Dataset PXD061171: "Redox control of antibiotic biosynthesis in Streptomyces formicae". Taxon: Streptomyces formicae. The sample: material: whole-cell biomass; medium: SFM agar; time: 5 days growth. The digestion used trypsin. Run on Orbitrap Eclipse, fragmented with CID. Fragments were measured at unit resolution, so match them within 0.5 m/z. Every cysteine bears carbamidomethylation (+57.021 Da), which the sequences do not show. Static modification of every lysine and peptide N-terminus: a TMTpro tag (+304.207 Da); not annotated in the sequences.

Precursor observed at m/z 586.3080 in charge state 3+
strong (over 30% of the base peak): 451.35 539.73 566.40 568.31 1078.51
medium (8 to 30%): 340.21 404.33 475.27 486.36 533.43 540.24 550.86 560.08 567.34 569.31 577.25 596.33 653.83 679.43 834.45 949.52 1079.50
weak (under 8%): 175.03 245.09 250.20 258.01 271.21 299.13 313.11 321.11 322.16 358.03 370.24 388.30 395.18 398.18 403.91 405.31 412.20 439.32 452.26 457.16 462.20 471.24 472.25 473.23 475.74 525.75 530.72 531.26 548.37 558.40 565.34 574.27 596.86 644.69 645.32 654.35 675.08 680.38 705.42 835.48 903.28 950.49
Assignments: 451.35 -> y1 +K; 566.40 -> y2 +D; 679.43 -> y3 +L; 340.21 -> y3++; 462.20 -> y5++ +DE; 404.33 -> b1 +V; 533.43 -> b2 +E; 705.42 -> b4 +GD; 834.45 -> b5 +E; 949.52 -> b6 +D; 475.27 -> b6++; 1078.51 -> b7 +E; 539.73 -> b7++; 596.33 -> b8++ +L; 653.83 -> b9++ +D; 548.37 -> y2-H2O; 405.31 -> b1 M+1; 452.26 -> y1 M+1; 567.34 -> y2 M+1; 680.38 -> y3 M+1; 835.48 -> b5 M+1; 950.49 -> b6 M+1; 1079.50 -> b7 M+1
Top hit: VEGDEDELDK (prob. 99%)
Modified residues: only the fixed ones
Chemical formula: C62[13C]14H123N13[15N]4O29
Error: -0.1 ppm
Backbone bonds with an ion: 8 of 9
From protein: S-adenosylmethionine synthase (metK, A0A291Q450)
Taxon: Streptomyces formicae
Observed mass: 1755.902 Da